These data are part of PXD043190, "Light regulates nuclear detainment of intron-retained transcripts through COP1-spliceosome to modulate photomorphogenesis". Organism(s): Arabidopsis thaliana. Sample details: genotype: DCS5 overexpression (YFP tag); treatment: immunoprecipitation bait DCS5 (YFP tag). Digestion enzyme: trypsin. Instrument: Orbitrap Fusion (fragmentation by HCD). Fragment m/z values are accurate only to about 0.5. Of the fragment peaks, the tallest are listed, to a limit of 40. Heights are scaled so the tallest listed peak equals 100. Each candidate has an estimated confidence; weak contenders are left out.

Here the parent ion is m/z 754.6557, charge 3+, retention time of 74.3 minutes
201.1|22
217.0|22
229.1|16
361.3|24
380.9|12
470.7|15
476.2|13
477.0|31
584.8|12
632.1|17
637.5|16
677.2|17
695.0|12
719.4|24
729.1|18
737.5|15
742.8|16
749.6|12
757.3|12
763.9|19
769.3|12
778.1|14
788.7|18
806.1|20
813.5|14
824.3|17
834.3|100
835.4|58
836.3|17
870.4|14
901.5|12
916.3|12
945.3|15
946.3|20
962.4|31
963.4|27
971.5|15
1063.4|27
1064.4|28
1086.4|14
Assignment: TDIM(ox)SMFEDLTQDDQDSVR (prob. 55%); TDIMSM(ox)FEDLTQDDQDSVR (prob. 45%)
The peaks do not settle the modification site.
Observed mass: 2260.945 Da
Fragment matches for the leading candidate: 361.3 (y3 +SVR), 476.2 (y4 +D), 719.4 (y6 +DQ), 834.3 (y7 +D), 962.4 (y8 +Q), 1063.4 (y9 +T), 217.0 (b2 +TD), 477.0 (b4 +IM(ox)), 971.5 (b8), 1086.4 (b9 +D), 945.3 (y8-NH3), 637.5 (y11-H2O(2+)), 677.2 (b6-H2O), 824.3 (b7-H2O), 835.4 (y7 M+1)